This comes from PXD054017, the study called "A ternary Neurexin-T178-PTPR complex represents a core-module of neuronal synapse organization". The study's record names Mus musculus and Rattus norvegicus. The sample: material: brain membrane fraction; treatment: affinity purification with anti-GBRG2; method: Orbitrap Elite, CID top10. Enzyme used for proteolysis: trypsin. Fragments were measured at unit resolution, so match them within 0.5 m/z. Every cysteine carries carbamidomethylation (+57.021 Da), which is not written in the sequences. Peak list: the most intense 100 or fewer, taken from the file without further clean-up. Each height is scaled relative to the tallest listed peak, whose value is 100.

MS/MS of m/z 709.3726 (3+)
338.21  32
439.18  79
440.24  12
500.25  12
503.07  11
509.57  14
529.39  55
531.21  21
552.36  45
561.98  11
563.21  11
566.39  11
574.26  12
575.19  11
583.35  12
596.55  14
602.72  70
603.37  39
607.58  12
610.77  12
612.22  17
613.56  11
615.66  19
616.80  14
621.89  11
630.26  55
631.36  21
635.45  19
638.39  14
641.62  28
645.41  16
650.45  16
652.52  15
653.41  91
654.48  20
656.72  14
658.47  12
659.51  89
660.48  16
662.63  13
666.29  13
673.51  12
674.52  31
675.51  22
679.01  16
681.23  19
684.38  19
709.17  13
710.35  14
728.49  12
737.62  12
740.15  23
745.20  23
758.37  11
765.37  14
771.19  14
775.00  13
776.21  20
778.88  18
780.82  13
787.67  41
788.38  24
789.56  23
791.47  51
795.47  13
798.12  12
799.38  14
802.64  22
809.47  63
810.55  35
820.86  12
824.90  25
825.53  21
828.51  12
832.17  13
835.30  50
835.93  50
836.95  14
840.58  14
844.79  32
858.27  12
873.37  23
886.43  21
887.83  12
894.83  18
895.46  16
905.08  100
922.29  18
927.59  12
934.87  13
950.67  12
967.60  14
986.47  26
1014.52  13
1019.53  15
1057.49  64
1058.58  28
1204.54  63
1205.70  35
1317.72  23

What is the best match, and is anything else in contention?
{"ADICAVDGALAFLVGTLTYR": 0.99}

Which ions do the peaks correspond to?
338.21 = y2+ +YR; 439.18 = y3+ +T; 552.36 = y4+ +L; 653.41 = y5+ +T; 809.47 = y7+ +VG; 531.21 = b5+; 630.26 = b6+ +V; 873.37 = b9+ +DGA; 986.47 = b10+ +L; 1057.49 = b11+ +A; 529.39 = b11++; 1204.54 = b12+ +F; 602.72 = b12++; 1317.72 = b13+ +L; 659.51 = b13++; 737.62 = b15++ +VG; 787.67 = b16++ +T; 844.79 = b17++ +L; 440.24 = y3+ iso1; 631.36 = b6+ iso1; 654.48 = y5+ iso1; 810.55 = y7+ iso1; 1058.58 = b11+ iso1; 1205.70 = b12+ iso1

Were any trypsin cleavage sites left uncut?
Zero missed sites.